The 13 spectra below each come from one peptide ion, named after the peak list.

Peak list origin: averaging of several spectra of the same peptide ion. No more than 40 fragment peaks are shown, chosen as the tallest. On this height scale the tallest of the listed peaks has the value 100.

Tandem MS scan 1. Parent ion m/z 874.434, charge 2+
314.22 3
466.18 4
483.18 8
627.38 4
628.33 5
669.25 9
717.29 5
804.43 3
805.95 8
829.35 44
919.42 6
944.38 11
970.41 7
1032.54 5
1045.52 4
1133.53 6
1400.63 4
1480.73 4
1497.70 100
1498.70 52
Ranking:
1) HLPASNLADLPDVDDR	90%
Elemental formula: C74H118N22O27 | Calculated mass: 1746.8537 Da
Interpreted peaks:
829.35 → y7+
944.38 → y8+ +D
1400.63 → y13+
1497.70 → y14+ +P
805.95 → y15++ +L
804.43 → b8+
919.42 → b9+ +D
1032.54 → b10+ +L
1480.73 → y14-NH3+
1498.70 → y14+ M+1

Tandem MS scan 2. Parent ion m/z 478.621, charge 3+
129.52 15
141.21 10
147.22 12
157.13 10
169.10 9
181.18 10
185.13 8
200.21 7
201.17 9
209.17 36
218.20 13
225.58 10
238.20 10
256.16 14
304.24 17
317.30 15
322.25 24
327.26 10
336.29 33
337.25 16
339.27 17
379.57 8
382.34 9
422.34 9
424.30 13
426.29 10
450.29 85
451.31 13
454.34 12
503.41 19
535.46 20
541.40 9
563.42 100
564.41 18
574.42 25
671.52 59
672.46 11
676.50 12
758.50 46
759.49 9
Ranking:
1) HAIQLLSPASVVAK	99%
Elemental formula: C65H112N18O18 | Calculated mass: 1432.8402 Da
Interpreted peaks:
147.22 → y1+ +K
218.20 → y2+ +A
317.30 → y3+ +V
503.41 → y5+ +SV
574.42 → y6+ +A
671.52 → y7+ +P
336.29 → y7++
758.50 → y8+ +S
379.57 → y8++
209.17 → b2+ +HA
322.25 → b3+ +I
450.29 → b4+ +Q
563.42 → b5+ +L
676.50 → b6+ +L
382.34 → b7++ +S
200.21 → y2-H2O+
201.17 → y2-NH3+
304.24 → b3-H2O+
181.18 → a2+
451.31 → b4+ M+1
564.41 → b5+ M+1
672.46 → y7+ M+1
759.49 → y8+ M+1

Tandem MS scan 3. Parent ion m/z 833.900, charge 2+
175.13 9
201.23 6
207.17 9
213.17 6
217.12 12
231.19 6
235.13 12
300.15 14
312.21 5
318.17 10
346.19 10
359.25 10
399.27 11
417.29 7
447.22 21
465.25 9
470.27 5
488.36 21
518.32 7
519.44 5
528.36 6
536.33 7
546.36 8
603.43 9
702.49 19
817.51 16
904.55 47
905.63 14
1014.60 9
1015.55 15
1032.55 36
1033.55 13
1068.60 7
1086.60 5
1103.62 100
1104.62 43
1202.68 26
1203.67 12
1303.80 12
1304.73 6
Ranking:
1) FSETVAQSDVDEALR	99%
Elemental formula: C70H111N19O28 | Calculated mass: 1665.7846 Da
Interpreted peaks:
175.13 → y1+ +R
359.25 → y3+ +AL
488.36 → y4+ +E
603.43 → y5+ +D
702.49 → y6+ +V
817.51 → y7+ +D
904.55 → y8+ +S
1032.55 → y9+ +Q
1103.62 → y10+ +A
1202.68 → y11+ +V
1303.80 → y12+ +T
235.13 → b2+ +FS
465.25 → b4+ +ET
470.27 → y4-H2O+
1014.60 → y9-H2O+
1015.55 → y9-NH3+
1086.60 → y10-NH3+
217.12 → b2-H2O+
346.19 → b3-H2O+
447.22 → b4-H2O+
546.36 → b5-H2O+
207.17 → a2+
536.33 → a5+
905.63 → y8+ M+1
1033.55 → y9+ M+1
1104.62 → y10+ M+1
1203.67 → y11+ M+1
1304.73 → y12+ M+1

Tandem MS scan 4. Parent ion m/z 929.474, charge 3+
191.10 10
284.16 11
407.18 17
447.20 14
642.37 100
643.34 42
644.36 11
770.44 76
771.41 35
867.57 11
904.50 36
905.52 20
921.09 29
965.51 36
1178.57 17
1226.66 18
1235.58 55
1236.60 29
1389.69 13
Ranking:
1) HLLHGVLPSVDGYYGNC(cam)VYPVGITR	90%
Elemental formula: C127H192N34O35S | Calculated mass: 2785.4010 Da
Interpreted peaks:
642.37 → y6+
904.50 → y8+ +VY
1178.57 → y10+ +NC(cam)
1235.58 → y11+ +G
770.44 → b7+
867.57 → y15++ or b8+
643.34 → y6+ M+1
771.41 → b7+ M+1
905.52 → y8+ M+1
1236.60 → y11+ M+1

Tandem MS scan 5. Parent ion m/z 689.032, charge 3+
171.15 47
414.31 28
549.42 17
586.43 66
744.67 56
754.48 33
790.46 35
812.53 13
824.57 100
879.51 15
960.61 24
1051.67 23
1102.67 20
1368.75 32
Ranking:
1) GILYIHDSDQVHTLQAVR	90%
Elemental formula: C91H145N27O28 | Calculated mass: 2064.0752 Da
Interpreted peaks:
586.43 → y5+
824.57 → y7+ +HT
1051.67 → y9+ +QV
1368.75 → y12+ +DSD
171.15 → b2+ +GI
812.53 → b7+
744.67 → y13-H2O++

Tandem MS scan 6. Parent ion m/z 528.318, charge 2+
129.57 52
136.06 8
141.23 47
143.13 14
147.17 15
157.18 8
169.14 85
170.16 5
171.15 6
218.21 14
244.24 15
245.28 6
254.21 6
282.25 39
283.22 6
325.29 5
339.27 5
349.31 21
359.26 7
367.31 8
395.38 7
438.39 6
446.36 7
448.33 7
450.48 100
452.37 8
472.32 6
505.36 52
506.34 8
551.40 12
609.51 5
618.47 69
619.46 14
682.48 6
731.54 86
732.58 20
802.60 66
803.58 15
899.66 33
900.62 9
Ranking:
1) GVPAIIGVMAK	99%
Elemental formula: C48H86N12O12S | Calculated mass: 1054.6209 Da
Interpreted peaks:
147.17 → y1+ +K
218.21 → y2+ +A
349.31 → y3+ +M
448.33 → y4+ +V
505.36 → y5+ +G
618.47 → y6+ +I
731.54 → y7+ +I
802.60 → y8+ +A
899.66 → y9+ +P
450.48 → y9++
157.18 → b2+ +GV
254.21 → b3+ +P
325.29 → b4+ +A
438.39 → b5+ +I
551.40 → b6+ +I
506.34 → y5+ M+1
619.46 → y6+ M+1
732.58 → y7+ M+1
803.58 → y8+ M+1
900.62 → y9+ M+1

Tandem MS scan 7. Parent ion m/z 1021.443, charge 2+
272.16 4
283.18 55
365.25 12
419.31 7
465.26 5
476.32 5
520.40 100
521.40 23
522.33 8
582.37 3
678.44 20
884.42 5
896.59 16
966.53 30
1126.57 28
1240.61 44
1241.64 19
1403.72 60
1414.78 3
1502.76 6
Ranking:
1) FYGDGVYNC(cam)AGC(cam)GTPLYK	90%
Elemental formula: C91H128N22O28S2 | Calculated mass: 2040.8710 Da
Interpreted peaks:
520.40 → y4+
678.44 → y6+ +GT
966.53 → y9+ +AGC(cam)
1126.57 → y10+ +C(cam)
1240.61 → y11+ +N
1403.72 → y12+ +Y
1502.76 → y13+ +V
465.26 → b4-H2O+
283.18 → a2+
521.40 → y4+ M+1
1241.64 → y11+ M+1

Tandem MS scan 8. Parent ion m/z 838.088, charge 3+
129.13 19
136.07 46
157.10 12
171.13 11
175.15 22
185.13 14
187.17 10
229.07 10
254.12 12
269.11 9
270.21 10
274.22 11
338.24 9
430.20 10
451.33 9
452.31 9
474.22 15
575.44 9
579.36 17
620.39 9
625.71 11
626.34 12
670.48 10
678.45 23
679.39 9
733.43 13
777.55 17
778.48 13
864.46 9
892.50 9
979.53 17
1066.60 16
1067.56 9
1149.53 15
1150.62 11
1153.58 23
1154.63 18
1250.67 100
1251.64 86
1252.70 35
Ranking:
1) IGVC(cam)YGTLGNNLPSSSDVVQLYR	99%
Elemental formula: C109H174N30O36S | Calculated mass: 2511.2428 Da
Interpreted peaks:
175.15 → y1+ +R
338.24 → y2+ +Y
451.33 → y3+ +L
579.36 → y4+ +Q
678.45 → y5+ +V
777.55 → y6+ +V
892.50 → y7+ +D
979.53 → y8+ +S
1066.60 → y9+ +S
1153.58 → y10+ +S
1250.67 → y11+ +P
625.71 → y11++
171.13 → b2+ +IG
270.21 → b3+ +V
430.20 → b4+ +C(cam)
864.46 → b8+
1149.53 → b11+ +GNN
575.44 → b11++
157.10 → y1-H2O+
733.43 → b7-H2O+
136.07 → imm. Y
679.39 → y5+ M+1
1067.56 → y9+ M+1
1150.62 → b11+ M+1
1154.63 → y10+ M+1
1251.64 → y11+ M+1

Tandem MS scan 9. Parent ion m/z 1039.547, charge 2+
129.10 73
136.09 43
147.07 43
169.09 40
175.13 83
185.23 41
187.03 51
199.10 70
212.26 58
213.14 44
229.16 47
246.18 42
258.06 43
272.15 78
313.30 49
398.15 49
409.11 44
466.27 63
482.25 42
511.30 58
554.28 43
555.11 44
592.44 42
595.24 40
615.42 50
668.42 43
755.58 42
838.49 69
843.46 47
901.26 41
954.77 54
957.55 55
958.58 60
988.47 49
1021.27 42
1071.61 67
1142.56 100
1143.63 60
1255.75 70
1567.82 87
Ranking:
1) IGPNEPSQLAIDLN(deam)AQGLAR	95%
Elemental formula: C89H148N26O31 | Calculated mass: 2077.0804 Da
Interpreted peaks:
175.13 → y1+ +R
246.18 → y2+ +A
615.42 → y6+
843.46 → y8+ +LN(deam)
958.58 → y9+ +D
1071.61 → y10+ +I
1142.56 → y11+ +A
1255.75 → y12+ +L
1567.82 → y15+ +PSQ
954.77 → y18++ +PNE
511.30 → b5+
1143.63 → y11+ M+1

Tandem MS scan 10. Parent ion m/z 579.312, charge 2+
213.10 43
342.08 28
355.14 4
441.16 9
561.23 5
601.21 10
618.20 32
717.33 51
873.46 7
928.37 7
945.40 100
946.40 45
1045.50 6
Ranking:
1) IVEVVQGEER	90%
Elemental formula: C49H84N14O18 | Calculated mass: 1156.6088 Da
Interpreted peaks:
618.20 → y5+
717.33 → y6+ +V
945.40 → y8+ +EV
213.10 → b2+ +IV
342.08 → b3+ +E
441.16 → b4+ +V
601.21 → y5-NH3+
928.37 → y8-NH3+
946.40 → y8+ M+1

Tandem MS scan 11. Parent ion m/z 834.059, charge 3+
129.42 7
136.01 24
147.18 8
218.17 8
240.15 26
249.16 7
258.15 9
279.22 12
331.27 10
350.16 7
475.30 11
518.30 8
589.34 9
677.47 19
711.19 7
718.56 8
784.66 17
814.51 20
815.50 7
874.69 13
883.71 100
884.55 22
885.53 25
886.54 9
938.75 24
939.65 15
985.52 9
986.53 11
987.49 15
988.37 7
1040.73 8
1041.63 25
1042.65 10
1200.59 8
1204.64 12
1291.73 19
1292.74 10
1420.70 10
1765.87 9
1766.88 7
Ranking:
1) GSIYDAQPTFESYGVAHGSSDLAK	99%
Elemental formula: C110H162N28O39 | Calculated mass: 2499.1554 Da
Interpreted peaks:
147.18 → y1+ +K
218.17 → y2+ +A
331.27 → y3+ +L
677.47 → y7+
814.51 → y8+ +H
885.53 → y9+ +A
1041.63 → y11+ +GV
1204.64 → y12+ +Y
1291.73 → y13+ +S
1420.70 → y14+ +E
711.19 → y14++
784.66 → y15++ +F
1765.87 → y17+ +PT
883.71 → y17++
1040.73 → y20++ +DAQ
258.15 → b3+ +GSI
874.69 → y17-H2O++
938.75 → y18-H2O++
240.15 → b3-H2O+
518.30 → b5-H2O+
589.34 → b6-H2O+
136.01 → imm. Y
886.54 → y9+ M+1
1042.65 → y11+ M+1
1292.74 → y13+ M+1
1766.88 → y17+ M+1

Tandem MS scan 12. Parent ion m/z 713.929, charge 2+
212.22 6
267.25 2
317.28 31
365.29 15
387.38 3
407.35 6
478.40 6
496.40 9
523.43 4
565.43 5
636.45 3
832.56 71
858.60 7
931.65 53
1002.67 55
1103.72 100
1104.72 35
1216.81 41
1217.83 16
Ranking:
1) IPLTAVTSVIDGLK	90%
Elemental formula: C65H115N15O20 | Calculated mass: 1425.8443 Da
Interpreted peaks:
317.28 → y3+ +GLK
832.56 → y8+
931.65 → y9+ +V
1002.67 → y10+ +A
1103.72 → y11+ +T
1216.81 → y12+ +L
496.40 → b5+
407.35 → b4-H2O+
478.40 → b5-H2O+
1104.72 → y11+ M+1
1217.83 → y12+ M+1

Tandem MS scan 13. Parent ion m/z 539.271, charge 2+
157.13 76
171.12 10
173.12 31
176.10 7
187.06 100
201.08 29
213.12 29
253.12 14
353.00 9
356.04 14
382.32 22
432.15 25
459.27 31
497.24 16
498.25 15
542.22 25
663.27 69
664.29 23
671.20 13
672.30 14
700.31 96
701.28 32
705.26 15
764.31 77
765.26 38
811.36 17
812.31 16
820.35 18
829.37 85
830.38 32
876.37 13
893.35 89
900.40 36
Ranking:
1) LAETGM(ox)NVAR	90%
Elemental formula: C43H76N14O16S | Calculated mass: 1076.5284 Da
Interpreted peaks:
459.27 → y4+
663.27 → y6+ +GM(ox)
764.31 → y7+ +T
893.35 → y8+ +E
876.37 → y8-NH3+
157.13 → a2+
705.26 → a7+
664.29 → y6+ M+1
765.26 → y7+ M+1

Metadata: Species: Zea mays. Fragmentation by HCD. The fragment scans are low resolution (about ±0.5 m/z).